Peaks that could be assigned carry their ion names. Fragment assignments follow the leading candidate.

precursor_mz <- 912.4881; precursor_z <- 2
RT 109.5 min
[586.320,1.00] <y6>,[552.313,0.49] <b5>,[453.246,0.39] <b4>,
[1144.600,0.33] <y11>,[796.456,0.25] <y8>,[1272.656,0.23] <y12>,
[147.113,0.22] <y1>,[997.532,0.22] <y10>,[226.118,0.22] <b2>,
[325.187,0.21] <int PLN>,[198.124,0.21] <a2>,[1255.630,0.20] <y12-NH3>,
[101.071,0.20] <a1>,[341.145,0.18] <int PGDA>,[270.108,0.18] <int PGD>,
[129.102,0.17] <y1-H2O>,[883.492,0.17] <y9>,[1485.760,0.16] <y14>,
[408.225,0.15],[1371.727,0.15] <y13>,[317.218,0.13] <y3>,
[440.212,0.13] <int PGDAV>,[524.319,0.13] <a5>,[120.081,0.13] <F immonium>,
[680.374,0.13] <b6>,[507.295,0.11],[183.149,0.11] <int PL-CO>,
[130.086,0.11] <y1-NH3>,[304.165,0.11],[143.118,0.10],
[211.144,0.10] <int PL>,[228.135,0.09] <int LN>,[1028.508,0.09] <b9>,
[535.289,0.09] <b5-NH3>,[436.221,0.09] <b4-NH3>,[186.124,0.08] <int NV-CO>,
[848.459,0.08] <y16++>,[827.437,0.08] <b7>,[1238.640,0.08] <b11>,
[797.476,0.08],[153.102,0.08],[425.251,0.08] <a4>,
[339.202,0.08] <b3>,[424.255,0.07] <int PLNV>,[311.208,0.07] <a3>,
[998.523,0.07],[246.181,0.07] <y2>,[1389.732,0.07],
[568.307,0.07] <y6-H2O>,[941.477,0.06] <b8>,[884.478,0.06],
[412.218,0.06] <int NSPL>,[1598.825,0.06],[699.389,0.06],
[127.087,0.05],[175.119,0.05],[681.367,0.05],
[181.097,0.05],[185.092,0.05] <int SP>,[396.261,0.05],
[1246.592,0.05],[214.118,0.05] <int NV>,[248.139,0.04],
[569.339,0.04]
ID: (+57.02)-APLNVQFNSPLPGDAVK [strong]
Chemical formula: C82H130N22O25
Matched intensity: 85%
Backbone bonds with an ion: 13 of 16
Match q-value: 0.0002
From protein: Filamin-B (FLNB, O75369)
Position in protein: 878-894
Species: Homo sapiens
Precursor neutral mass: 1822.962 Da

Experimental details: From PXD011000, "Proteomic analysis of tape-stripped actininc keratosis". The biological source of the sample is Homo sapiens. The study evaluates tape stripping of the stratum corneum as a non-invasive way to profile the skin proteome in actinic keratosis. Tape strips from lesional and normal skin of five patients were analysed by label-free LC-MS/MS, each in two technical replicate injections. Proteolytic enzyme: trypsin. Run on Q Exactive, fragmented with HCD.